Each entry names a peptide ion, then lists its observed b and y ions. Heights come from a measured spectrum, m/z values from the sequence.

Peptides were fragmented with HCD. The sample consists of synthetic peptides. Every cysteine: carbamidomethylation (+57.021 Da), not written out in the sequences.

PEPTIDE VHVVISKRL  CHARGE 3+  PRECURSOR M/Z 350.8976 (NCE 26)
	productMz:237.13 | h:666 | id:b2
	productMz:252.17 | h:121 | id:y4++
	productMz:288.20 | h:76 | id:y2
	productMz:308.71 | h:136 | id:y5++
	productMz:336.20 | h:590 | id:b3
	productMz:358.24 | h:136 | id:y6++
	productMz:407.78 | h:333 | id:y7++
	productMz:416.30 | h:212 | id:y3
	productMz:435.27 | h:363 | id:b4
	productMz:476.31 | h:802 | id:y8++
	productMz:503.33 | h:999 | id:y4
	productMz:548.36 | h:30 | id:b5
	productMz:616.41 | h:484 | id:y5
	productMz:715.48 | h:439 | id:y6
	productMz:814.55 | h:106 | id:y7

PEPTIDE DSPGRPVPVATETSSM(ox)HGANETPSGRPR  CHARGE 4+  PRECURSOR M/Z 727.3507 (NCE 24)
	productMz:385.72 | h:666 | id:y7++
	productMz:639.82 | h:333 | id:y12++
	productMz:644.29 | h:333 | id:y18+++
	productMz:709.36 | h:333 | id:b7
	productMz:800.37 | h:666 | id:y15++
	productMz:850.89 | h:999 | id:y16++
	productMz:902.11 | h:333 | id:y26+++
	productMz:915.41 | h:333 | id:y17++
	productMz:965.94 | h:666 | id:y18++
	productMz:1001.46 | h:333 | id:y19++

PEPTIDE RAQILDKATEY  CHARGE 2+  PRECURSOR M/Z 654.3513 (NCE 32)
	productMz:182.08 | h:110 | id:y1
	productMz:228.15 | h:20 | id:b2
	productMz:311.12 | h:70 | id:y2
	productMz:356.20 | h:100 | id:b3
	productMz:412.17 | h:70 | id:y3
	productMz:413.25 | h:20 | id:b7++
	productMz:448.77 | h:360 | id:b8++
	productMz:469.29 | h:280 | id:b4
	productMz:483.21 | h:30 | id:y4
	productMz:499.29 | h:280 | id:b9++
	productMz:563.81 | h:360 | id:b10++
	productMz:582.37 | h:529 | id:b5
	productMz:611.30 | h:70 | id:y5
	productMz:697.40 | h:999 | id:b6
	productMz:726.33 | h:30 | id:y6
	productMz:825.49 | h:430 | id:b7
	productMz:839.41 | h:20 | id:y7
	productMz:896.53 | h:390 | id:b8
	productMz:997.58 | h:100 | id:b9
	productMz:1126.62 | h:10 | id:b10